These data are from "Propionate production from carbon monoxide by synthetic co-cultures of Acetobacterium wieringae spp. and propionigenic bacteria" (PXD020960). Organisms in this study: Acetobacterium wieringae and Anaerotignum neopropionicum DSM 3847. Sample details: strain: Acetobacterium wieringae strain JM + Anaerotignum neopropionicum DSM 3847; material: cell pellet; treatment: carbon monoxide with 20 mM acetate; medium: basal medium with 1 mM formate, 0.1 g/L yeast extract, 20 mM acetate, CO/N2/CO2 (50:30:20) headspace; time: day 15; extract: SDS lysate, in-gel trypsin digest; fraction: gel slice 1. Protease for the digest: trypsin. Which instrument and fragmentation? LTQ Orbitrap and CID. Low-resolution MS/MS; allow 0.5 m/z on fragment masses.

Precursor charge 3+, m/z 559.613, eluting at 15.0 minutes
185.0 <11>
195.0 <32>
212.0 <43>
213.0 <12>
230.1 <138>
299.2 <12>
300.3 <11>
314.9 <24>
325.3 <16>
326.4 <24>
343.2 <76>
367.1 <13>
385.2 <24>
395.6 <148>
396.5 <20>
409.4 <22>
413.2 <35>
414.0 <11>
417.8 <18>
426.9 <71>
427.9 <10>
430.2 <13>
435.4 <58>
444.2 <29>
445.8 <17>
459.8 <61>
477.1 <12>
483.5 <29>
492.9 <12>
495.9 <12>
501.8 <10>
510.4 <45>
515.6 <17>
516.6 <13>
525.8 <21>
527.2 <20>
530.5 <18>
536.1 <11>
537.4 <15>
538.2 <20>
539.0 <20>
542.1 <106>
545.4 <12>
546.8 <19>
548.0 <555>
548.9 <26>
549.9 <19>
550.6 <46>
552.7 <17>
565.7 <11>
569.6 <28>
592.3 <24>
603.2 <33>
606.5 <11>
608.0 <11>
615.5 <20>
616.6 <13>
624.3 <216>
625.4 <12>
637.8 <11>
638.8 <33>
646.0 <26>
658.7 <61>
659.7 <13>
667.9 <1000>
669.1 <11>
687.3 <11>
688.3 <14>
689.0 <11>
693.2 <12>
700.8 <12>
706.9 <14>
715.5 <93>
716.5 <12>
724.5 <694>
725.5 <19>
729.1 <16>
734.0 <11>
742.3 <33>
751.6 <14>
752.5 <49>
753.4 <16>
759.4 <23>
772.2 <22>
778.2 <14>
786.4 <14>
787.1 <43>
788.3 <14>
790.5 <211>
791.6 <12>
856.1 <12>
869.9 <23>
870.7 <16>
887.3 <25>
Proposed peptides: {"DNLSNNTKPTYNPAK": "firm"}
Monoisotopic mass: 1675.8166 Da | Protein's organism: Acetobacterium wieringae
Peaks accounted for:
  230.1 b2
  343.2 b3
  395.6 y7(2+)
  459.8 y8(2+)
  510.4 y9(2+)
  527.2 b5-NH3
  592.3 y5
  624.3 y11(2+)
  667.9 y12(2+)
  715.5 y13-H2O(2+)
  724.5 y13(2+)
  759.4 b7
  790.5 y7
  791.6 y7+i
  887.3 b8